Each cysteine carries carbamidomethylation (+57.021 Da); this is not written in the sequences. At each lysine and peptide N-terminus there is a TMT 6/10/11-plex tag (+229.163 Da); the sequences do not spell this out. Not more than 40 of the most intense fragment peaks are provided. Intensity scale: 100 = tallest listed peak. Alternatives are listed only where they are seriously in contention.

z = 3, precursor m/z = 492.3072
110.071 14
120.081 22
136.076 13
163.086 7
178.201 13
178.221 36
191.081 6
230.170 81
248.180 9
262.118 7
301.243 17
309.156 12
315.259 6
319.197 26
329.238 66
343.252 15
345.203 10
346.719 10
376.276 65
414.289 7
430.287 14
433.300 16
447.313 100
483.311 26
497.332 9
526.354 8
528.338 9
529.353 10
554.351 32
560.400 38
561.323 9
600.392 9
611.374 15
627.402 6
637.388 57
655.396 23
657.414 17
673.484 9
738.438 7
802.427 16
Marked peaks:
* 376.28 = y1 +K
* 447.31 = y2 +A
* 560.40 = y3 +L
* 673.48 = y4 +L
* 329.24 = b1 +V
* 483.31 = b3 +PG
* 554.35 = b4 +A
* 655.40 = b5 +T
* 802.43 = b6 +M(ox)
* 430.29 = y2-NH3
* 637.39 = b5-H2O
* 738.44 = b6-CH4SO
* 301.24 = a1
* 526.35 = a4
* 627.40 = a5
* 230.17 = cleaved tag
Leading candidate: VPGATM(ox)LLAK
Reliability: 99%
Modified residues: oxidation on M6
Theoretical neutral mass: 1473.8995 Da
Explained intensity: 65%
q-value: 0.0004
Taxon: Mus musculus
Observed mass: 1473.900 Da

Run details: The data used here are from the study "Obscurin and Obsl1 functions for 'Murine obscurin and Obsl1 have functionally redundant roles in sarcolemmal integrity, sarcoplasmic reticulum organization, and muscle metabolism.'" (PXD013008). Source species: Mus musculus. Digested with trypsin. Acquisition details: instrument LTQ Orbitrap Elite, fragmentation HCD.